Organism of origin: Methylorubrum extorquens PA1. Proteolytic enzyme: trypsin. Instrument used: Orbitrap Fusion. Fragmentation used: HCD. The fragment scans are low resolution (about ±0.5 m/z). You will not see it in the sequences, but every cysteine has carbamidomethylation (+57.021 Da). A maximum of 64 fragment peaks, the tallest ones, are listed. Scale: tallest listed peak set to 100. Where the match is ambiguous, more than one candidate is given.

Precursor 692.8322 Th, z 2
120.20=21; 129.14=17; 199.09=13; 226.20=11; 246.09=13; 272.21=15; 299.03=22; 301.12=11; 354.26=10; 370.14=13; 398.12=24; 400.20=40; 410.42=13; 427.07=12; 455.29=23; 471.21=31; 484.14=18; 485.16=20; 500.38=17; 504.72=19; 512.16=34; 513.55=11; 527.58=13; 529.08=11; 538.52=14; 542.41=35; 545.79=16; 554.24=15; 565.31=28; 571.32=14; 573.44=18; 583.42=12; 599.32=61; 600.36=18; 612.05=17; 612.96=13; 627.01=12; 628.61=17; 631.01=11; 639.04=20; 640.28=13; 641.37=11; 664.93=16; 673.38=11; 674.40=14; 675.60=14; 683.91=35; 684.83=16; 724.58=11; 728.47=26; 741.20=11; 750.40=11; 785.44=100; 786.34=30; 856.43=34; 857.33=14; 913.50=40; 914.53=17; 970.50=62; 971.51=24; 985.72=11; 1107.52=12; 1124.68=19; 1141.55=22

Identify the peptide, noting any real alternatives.
SGVGNGGAGEGAAGARP
Confidence: 0.99

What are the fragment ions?
226.20: b3-H2O
272.21: y2
301.12: b4
398.12: b5-NH3
400.20: y4
455.29: b6-NH3
471.21: y5
512.16: b7-NH3
542.41: y6
571.32: y14^2
599.32: y7
683.91: precursor-H2O^2
728.47: y8
785.44: y9
856.43: y10
857.33: y10 isotope
913.50: y11
914.53: y11 isotope
970.50: y12
971.51: y12 isotope
1141.55: y14

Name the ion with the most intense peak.
m/z 785.44 is y9: the last 9 residues (GEGAAGARP), charge 1+.